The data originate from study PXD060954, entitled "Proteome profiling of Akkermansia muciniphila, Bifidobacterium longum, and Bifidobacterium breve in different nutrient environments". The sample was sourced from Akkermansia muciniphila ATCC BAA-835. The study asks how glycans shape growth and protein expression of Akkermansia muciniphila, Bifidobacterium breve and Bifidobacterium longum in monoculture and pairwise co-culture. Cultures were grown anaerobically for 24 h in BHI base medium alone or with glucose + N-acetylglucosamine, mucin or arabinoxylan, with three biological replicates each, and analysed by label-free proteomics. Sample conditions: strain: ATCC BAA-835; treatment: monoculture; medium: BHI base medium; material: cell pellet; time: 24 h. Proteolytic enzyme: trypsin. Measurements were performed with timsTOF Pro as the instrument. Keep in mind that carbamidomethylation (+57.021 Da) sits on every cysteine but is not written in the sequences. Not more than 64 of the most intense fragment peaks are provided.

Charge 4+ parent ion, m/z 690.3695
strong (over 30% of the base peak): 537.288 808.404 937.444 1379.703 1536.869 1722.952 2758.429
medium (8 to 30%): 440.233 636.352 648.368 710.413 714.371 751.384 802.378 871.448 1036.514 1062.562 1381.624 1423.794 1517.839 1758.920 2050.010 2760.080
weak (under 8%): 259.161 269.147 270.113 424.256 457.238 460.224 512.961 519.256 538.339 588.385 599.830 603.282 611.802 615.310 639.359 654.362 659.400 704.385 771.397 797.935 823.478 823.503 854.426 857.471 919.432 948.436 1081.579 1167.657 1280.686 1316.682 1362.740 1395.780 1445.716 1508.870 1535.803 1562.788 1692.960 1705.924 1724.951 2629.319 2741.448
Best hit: KQEASAVGTKPVVQLWVEGDVPHQR (firm, 99%)
Precursor error: -2.6 ppm; Bonds covered: 16 of 24; Observed mass: 2757.449 Da
Assigned peaks: 269.15 (y4++), 424.26 (int. PVVQ), 440.23 (y3+), 457.24 (b4+), 460.22 (y8-H2O++), 512.96 (b15+++), 537.29 (y4+), 603.28 (y10-NH3++), 611.80 (y10++), 615.31 (b6+), 636.35 (y5+), 639.36 (b13-H2O++), 648.37 (b13++), 714.37 (b7+), 751.38 (y6+), 771.40 (b8+), 808.40 (y7+), 854.43 (b9-H2O+), 871.45 (y15-NH3++), 919.43 (y8-H2O+), 937.44 (y8+), 1036.51 (y9+), 1423.79 (b14+), 1445.72 (y12-H2O+), 1508.87 (a15+), 1536.87 (b15+), 1562.79 (y13+), 1705.92 (b16-NH3+), 1722.95 (b16+), 1758.92 (y15+)